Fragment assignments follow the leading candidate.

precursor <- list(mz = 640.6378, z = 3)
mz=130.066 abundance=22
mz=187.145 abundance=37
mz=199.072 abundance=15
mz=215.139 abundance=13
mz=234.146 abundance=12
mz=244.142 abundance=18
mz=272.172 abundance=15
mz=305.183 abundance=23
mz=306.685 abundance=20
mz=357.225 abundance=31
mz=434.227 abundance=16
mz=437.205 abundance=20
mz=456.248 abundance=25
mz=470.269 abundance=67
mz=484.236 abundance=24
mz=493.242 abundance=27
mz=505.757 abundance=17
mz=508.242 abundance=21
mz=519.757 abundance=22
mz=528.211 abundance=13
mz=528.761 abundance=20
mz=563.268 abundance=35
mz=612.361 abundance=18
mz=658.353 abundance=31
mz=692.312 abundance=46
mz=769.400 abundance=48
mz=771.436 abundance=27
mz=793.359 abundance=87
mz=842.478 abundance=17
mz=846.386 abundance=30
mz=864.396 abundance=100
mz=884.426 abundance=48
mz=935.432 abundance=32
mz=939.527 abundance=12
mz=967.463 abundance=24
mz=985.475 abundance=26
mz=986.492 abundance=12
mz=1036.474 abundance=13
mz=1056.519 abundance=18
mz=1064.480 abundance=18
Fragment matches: {"234.146": "y2", "244.142": "b2", "305.183": "y3", "357.225": "b3", "434.227": "y4", "484.236": "b8-H2O++", "493.242": "b8++", "519.757": "b9-H2O++", "528.211": "int. PWED", "528.761": "b9++", "563.268": "y5", "692.312": "y6", "769.400": "b6", "793.359": "y7", "846.386": "y8-H2O", "864.396": "y8", "884.426": "b7", "935.432": "y9", "967.463": "b8-H2O", "985.475": "b8", "1036.474": "y10", "1056.519": "b9"}
Peptide matches:
  SRLPWEDTAATEEEASK: firm, 99%
Modifications: none; Formula: C81H126N22O32; Monoisotopic mass: 1918.8908 Da; Precursor mass error: +0.4 ppm; Backbone bonds with an ion: 12 of 16; Protein match: Coiled-coil domain-containing protein 102A (CCDC102A, Q96A19); Position in protein: 235-251; Measured neutral mass: 1918.892 Da

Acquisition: In terms of species, the sample is from Homo sapiens. Protease used: trypsin. Dissociation method: HCD.